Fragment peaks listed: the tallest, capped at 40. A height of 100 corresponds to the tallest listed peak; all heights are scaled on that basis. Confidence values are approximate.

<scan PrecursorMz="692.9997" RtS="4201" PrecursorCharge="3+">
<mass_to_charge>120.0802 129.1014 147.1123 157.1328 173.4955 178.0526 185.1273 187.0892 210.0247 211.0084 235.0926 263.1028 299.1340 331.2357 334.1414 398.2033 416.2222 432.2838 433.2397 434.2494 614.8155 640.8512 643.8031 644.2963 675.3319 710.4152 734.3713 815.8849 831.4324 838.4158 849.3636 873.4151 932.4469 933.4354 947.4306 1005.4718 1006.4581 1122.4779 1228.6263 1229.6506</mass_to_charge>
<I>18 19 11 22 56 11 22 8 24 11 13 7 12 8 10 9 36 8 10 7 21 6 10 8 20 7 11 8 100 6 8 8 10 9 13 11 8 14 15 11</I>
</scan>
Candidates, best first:
1) IAFDAESDPSNVPGSGTEKR [high, 90%]
PTMs: none; Molecular formula: C87H137N25O34; Monoisotopic mass: 2075.9760 Da; Precursor mass error: +0.6 ppm; Share of listed intensity explained: 49%; Cleavages seen: 6 of 19; Protein: Engulfment and cell motility protein 2 (Elmo2, Q8BHL5); Protein positions: 334-353; Neutral mass: 2075.977 Da
Matched peaks: immonium F = 120.0802, a(2) = 157.1328, b(2) = 185.1273, internal FD = 263.1028, internal PSN = 299.1340, internal AFD = 334.1414, internal PSNV = 398.2033, y(8)(2+) = 416.2222, y(12)(2+) = 614.8155, y(7) = 734.3713, y(16)(2+) = 815.8849, y(8) = 831.4324, b(8) = 849.3636, y(17)(2+) = 873.4151, y(12) = 1228.6263

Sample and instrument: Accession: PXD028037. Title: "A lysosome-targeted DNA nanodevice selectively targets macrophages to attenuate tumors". This sample is of Mus musculus origin. Digestion enzyme: trypsin. The instrument was Orbitrap Fusion Lumos, and the fragmentation method was HCD.